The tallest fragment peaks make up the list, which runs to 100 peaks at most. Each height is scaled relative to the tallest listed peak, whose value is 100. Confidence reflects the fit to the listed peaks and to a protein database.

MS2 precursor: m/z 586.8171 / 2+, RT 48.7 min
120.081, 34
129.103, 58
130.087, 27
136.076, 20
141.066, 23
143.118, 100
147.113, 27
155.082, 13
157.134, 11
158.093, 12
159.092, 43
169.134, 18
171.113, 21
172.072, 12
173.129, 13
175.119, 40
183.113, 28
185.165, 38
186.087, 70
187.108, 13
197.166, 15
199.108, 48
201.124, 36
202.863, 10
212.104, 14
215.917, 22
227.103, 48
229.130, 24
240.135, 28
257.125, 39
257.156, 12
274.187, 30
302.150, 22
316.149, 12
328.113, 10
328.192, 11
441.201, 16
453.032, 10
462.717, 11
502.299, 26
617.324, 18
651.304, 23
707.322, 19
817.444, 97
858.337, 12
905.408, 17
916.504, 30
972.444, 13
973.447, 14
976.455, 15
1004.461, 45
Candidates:
  GGAAVSLDVEVR: 0.75
  GGAAVSIDVEVR: 0.25
These differ only by I and L, which have the same mass.
Precursor neutral mass: 1171.620 Da
Peaks accounted for, assuming the first: y_7 817.444 | b_3 186.087 | y_1 175.119 | b_4 257.125 | y_8 916.504 | y_2 274.187 | y_4 502.299 | a_4 229.130 | y_5 617.324 | internal SLD 316.149 | a_3 158.093

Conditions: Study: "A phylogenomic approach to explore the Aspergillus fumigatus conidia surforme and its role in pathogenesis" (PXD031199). The sample: material: conidial surface peptides (trypsin shaving); medium: potato dextrose agar. Proteins were subjected to digestion with trypsin. Data were collected on Q Exactive HF.